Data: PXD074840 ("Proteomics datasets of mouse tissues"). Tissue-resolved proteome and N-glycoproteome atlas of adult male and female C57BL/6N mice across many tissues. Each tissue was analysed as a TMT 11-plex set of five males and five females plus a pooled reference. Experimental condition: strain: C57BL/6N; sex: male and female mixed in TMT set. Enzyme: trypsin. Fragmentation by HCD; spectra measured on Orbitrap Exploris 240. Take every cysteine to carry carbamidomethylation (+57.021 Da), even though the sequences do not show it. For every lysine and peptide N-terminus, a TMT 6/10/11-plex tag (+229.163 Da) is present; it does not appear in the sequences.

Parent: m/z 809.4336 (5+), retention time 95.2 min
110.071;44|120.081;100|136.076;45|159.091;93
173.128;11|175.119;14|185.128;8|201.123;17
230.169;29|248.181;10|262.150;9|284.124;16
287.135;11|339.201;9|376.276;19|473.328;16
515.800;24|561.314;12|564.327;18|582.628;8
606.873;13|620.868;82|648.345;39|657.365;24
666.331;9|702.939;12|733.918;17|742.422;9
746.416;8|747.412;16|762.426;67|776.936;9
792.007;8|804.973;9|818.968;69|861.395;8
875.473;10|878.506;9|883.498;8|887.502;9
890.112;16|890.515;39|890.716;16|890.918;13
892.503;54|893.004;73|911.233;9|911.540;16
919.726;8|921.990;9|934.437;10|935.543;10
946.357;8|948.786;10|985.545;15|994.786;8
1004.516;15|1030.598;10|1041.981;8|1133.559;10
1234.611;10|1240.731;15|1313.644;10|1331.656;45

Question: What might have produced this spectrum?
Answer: AKGGEEPLPEGLFWLLVTGQMPTEEQVSWLSR
Assignment confidence: 0.99

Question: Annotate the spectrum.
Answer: 120.081 = Imm-F, 159.091 = Imm-W, 173.128 = int(VT-CO), 175.119 = y1, 201.123 = int(VT), 230.169 = tag ion, 262.150 = y2, 284.124 = int(PEG), 287.135 = int(TGQ), 515.800 = b6^2+, 561.314 = y4, 564.327 = b7^2+, 620.868 = b8^2+, 648.345 = y5, 666.331 = y11^2+, 733.918 = b10^2+, 747.412 = y6, 762.426 = b11^2+, 818.968 = b12^2+, 875.473 = y7, 883.498 = b13-H2O^2+, 892.503 = b13^2+, 893.004 = b13^2+ 13C, 985.545 = b14^2+, 1004.516 = y8, 1030.598 = b6, 1133.559 = y9, 1234.611 = y10, 1240.731 = b8, 1313.644 = y11-H2O, 1331.656 = y11